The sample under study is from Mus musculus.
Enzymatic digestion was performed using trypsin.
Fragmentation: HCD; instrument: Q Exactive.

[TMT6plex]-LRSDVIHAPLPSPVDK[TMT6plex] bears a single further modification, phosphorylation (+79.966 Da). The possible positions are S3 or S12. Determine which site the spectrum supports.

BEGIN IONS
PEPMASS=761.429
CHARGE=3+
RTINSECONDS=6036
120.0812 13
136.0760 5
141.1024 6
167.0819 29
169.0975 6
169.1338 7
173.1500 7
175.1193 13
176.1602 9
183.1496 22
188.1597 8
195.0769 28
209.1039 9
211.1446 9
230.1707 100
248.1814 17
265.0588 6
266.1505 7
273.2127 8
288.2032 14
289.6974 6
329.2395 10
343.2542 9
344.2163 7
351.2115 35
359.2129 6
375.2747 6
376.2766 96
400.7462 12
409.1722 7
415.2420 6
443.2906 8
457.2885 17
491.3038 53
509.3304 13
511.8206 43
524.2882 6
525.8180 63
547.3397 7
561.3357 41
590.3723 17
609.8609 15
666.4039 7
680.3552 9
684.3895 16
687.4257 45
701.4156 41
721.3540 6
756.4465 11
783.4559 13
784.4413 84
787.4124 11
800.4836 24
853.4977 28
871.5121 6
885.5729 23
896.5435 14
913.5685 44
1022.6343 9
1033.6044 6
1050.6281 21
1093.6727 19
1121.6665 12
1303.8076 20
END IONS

Putting the modification on S12 matches b7^2 at 525.8180, b8^2 at 561.3357 and b6 at 913.5685; putting it on S3 does not. Site: S12. Peptide: [TMT6plex]-LRSDVIHAPLPS[Phospho]PVDK[TMT6plex].

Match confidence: 99%
Assigned peaks:
ion	m/z
tag ion	230.17
y1	376.28
b7^2	525.82
y2	491.30
y4	687.43
b6	913.57
b8^2	561.34
b4	701.42
b4^2	351.21
y6-H3PO4	853.50
b5	800.48
a6	885.57
int(PL-CO)	183.15
b7	1050.63
a8	1093.67
y3	590.37
b6^2	457.29
b4-NH3	684.39
b9^2	609.86
b6-NH3	896.54
b5-NH3	783.46
b5^2	400.75
b8	1121.67
y5-H3PO4	756.45
int(PL)	211.14
a7	1022.63
int(HA)	209.10
b1	343.25
b10^2	666.40
y4^2	344.22
int(AP)	169.10
int(AP-CO)	141.10
b7-NH3	1033.60
int(PS[Phospho])	265.06